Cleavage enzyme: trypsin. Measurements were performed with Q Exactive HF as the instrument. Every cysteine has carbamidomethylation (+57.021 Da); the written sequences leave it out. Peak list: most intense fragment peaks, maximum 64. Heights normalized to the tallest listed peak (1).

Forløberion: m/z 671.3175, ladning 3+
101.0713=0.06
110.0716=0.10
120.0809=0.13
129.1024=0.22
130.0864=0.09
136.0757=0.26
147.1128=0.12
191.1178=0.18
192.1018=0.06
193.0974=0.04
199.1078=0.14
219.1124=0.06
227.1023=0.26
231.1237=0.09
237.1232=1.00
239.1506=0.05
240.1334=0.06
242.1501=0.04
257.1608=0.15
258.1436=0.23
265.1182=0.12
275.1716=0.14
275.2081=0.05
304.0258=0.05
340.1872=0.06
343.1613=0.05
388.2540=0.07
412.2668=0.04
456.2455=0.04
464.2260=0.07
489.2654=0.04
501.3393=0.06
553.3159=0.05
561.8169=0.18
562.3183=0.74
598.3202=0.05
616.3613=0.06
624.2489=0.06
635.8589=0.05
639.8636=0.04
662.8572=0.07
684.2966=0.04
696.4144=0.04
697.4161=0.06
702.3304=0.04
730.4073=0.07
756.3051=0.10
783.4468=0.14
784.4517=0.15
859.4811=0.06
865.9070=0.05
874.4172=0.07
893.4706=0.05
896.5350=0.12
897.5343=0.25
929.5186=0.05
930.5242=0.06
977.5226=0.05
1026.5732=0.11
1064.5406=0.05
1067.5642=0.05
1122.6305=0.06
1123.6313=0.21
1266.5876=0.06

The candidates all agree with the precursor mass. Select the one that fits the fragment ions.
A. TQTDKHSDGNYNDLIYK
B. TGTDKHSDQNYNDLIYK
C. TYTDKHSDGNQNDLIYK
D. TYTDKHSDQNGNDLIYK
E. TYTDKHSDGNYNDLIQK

TYTDKHSDGNYNDLIQK, option E.

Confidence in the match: very strong, 99%
Assigned peaks: 101.0713 -> immonium Q; 110.0716 -> immonium H; 129.1024 -> y1-18; 130.0864 -> y1-17; 136.0757 -> immonium Y; 147.1128 -> y1; 237.1232 -> a2; 257.1608 -> y2-18; 258.1436 -> y2-17; 265.1182 -> b2; 275.1716 -> y2; 343.1613 -> int NDL; 388.2540 -> y3; 456.2455 -> int NDLI; 501.3393 -> y4; 616.3613 -> y5; 702.3304 -> y12^2; 730.4073 -> y6; 756.3051 -> b13^2; 865.9070 -> y15-17^2; 874.4172 -> y15^2; 893.4706 -> y7; 1064.5406 -> y9; 1266.5876 -> y11